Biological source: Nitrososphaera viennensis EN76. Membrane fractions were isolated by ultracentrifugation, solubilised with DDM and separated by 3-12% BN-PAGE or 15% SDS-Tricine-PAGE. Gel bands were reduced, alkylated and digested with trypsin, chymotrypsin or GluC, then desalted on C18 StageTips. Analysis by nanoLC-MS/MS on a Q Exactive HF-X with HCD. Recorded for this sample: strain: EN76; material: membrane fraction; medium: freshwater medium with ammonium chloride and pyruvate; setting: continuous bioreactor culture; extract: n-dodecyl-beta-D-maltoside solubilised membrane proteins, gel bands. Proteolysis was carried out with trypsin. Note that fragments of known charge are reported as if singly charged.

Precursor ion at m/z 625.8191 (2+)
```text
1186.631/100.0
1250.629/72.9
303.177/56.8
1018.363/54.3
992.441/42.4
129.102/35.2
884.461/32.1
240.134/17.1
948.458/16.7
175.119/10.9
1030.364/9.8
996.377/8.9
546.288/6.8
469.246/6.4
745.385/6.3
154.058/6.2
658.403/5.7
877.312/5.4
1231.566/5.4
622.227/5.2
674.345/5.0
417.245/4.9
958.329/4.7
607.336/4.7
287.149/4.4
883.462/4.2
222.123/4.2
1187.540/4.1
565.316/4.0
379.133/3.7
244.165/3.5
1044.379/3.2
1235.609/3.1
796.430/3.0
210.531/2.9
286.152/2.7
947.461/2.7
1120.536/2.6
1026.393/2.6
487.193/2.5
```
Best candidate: FRSPVVM[Oxidation]DQR, 0.90
Modified residues: oxidation on M7
Elemental formula: C53H87N17O16S
Share of listed intensity explained: 36%
Protein: DUF432 domain-containing protein (NVIE_000120, A0A060HBN5)
Residues: 112-121
Species: Nitrososphaera viennensis
Stretches of unproven order: F1-R2, S3-D8
Ion assignments:
- y1, 175.119
- y2, 303.177
- y8, 947.461
- b8, 948.458
- y2-NH3, 286.152
- y7-CH4SO, 796.430
- y8-CH4SO, 883.462
- b2-NH3, 287.149
- b8-CH4SO, 884.461
- prec, 1250.629